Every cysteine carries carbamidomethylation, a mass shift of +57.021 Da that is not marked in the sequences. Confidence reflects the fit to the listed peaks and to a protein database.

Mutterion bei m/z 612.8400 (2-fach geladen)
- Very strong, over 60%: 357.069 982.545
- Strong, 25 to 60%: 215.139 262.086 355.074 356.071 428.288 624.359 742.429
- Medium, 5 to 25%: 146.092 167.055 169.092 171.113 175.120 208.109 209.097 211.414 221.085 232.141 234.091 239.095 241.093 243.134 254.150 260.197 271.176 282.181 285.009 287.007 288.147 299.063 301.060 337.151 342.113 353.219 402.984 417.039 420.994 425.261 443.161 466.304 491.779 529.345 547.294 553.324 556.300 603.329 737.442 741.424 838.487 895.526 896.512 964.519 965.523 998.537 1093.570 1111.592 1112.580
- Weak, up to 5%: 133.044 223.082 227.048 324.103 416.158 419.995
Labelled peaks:
- 175.120: y1
- 215.139: a2
- 243.134: b2
- 271.176: y2-NH3
- 425.261: y3
- 491.779: y9++
- 547.294: y10-H2O++
- 553.324: y4
- 556.300: y10++
- 624.359: y5
- 737.442: y6
- 838.487: y7
- 895.526: y8
- 964.519: y9-H2O
- 965.523: y9-NH3
- 982.545: y9
- 1093.570: y10-H2O
- 1111.592: y10
Shortlist:
  IESGTLAQHLR (near certain, 99%)
PTMs: none
Mass error: +2.6 ppm
Cleavages seen: 9 of 10
Residues the ladder does not order: H9-L10

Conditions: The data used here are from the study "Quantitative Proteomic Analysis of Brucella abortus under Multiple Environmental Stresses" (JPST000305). This sample is of Brucella abortus origin. The sample: strain: 104-M; material: cells. Digestion was done with trypsin. Data were collected on Q Exactive.